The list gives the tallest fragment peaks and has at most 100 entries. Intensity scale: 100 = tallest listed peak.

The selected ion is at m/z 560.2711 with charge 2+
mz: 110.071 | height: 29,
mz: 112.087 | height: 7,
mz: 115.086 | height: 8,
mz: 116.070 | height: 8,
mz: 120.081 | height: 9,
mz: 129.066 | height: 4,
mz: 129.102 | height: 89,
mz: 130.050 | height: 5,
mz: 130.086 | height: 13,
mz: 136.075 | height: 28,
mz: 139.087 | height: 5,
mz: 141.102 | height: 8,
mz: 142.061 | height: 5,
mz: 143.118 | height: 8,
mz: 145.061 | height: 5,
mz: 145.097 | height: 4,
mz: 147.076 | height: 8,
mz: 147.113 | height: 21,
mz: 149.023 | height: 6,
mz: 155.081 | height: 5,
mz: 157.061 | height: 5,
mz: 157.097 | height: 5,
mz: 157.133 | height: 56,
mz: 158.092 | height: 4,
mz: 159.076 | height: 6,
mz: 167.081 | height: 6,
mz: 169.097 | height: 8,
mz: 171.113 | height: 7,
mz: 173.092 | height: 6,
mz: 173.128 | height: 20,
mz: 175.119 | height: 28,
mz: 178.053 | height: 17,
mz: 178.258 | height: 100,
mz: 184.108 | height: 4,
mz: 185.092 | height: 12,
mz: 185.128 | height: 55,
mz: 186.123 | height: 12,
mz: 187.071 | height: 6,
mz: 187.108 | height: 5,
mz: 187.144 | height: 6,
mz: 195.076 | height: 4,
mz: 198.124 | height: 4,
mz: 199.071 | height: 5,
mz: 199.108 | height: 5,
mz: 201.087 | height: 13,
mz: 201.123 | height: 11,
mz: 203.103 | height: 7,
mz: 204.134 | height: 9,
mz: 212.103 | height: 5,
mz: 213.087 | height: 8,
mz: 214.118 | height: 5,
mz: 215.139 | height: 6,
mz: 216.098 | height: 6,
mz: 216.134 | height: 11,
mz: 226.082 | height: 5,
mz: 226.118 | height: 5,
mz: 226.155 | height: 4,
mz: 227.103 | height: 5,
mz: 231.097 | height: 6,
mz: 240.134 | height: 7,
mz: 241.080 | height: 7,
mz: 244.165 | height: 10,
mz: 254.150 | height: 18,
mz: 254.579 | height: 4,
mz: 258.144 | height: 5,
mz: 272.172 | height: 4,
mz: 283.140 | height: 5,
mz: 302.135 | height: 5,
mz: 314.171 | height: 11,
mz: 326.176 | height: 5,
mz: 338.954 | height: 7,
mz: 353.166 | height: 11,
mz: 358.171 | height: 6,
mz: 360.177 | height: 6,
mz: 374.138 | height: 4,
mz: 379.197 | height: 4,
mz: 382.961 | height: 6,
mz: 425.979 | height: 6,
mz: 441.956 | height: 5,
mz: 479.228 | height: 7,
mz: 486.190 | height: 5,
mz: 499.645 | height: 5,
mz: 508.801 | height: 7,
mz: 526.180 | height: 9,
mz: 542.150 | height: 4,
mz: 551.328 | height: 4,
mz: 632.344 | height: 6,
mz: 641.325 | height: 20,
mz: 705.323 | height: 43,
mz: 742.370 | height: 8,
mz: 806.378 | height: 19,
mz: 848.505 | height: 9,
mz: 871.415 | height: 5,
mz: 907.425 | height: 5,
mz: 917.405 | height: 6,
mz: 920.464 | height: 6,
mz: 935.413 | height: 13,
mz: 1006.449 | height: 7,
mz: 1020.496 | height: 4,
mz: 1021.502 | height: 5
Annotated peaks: y1 +K (147.11); y2 +G (204.13); y4 +M(ox)Q (479.23); y6 +PE (705.32); y6^2+ (353.17); y7 +T (806.38); y8 +E (935.41); y9 +A (1006.45); b2 +LA (185.13); b3 +E (314.17); y1-H2O (129.10); y1-NH3 (130.09); y2-H2O (186.12); y2-NH3 (187.11); y6-CH4SO (641.33); y7-CH4SO (742.37); y8-CH4SO (871.42); y8-H2O (917.41); a2 (157.13); AET internal (302.14); PEM(ox) internal (374.14)
Top hit: LAETPEM(ox)QGK
Assignment confidence: confident
Competing matches: none
Modifications: oxidation on M7; Elemental formula: C46H78N12O18S; Calculated mass: 1118.5278 Da; Error: -0.1 ppm; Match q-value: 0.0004

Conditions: Proteins were digested with trypsin. Instrument = Orbitrap Fusion Lumos; fragmentation = HCD.